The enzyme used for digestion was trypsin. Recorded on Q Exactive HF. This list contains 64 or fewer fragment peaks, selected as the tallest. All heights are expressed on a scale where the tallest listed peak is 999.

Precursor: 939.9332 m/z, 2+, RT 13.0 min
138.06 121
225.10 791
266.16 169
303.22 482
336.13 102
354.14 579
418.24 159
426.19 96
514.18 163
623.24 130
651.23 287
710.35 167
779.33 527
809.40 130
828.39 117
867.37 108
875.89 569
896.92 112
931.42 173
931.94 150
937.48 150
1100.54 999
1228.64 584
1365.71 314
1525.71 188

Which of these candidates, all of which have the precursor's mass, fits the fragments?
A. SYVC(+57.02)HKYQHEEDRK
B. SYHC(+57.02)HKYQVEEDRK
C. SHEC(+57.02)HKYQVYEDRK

Select C (SHEC(+57.02)HKYQVYEDRK).

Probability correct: 0.99
Assigned peaks: 225.10 is b2 | 266.16 is int(HK) | 303.22 is y2 | 336.13 is b3-H2O | 354.14 is b3 | 418.24 is y3 | 426.19 is int(C(+57.02)HK) | 514.18 is b4 | 623.24 is a5 | 651.23 is b5 | 710.35 is y5 | 779.33 is b6 | 931.42 is precursor-NH3²⁺ | 937.48 is y7 | 1100.54 is y8 | 1228.64 is y9 | 1365.71 is y10 | 1525.71 is y11